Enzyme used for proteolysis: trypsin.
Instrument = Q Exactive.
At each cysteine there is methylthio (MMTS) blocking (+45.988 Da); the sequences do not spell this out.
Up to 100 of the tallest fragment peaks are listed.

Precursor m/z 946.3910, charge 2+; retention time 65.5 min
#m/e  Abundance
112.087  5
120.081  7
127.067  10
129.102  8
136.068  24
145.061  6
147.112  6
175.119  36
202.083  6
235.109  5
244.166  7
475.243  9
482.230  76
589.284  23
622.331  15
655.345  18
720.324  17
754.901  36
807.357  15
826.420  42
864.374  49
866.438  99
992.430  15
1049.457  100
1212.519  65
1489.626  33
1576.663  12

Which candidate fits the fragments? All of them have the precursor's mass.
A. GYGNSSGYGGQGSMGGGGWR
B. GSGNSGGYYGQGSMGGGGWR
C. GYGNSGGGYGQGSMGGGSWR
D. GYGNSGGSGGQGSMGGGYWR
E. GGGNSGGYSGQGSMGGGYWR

Best fit: B

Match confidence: 0.99
Annotation: R-NH3 immonium 112.087, b2 145.061, y1 175.119, b3 202.083, y4 475.243, y6 589.284, y7 720.324, y8 807.357, y9 864.374, y10 992.430, y11 1049.457, y12 1212.519, y15 1489.626, y16 1576.663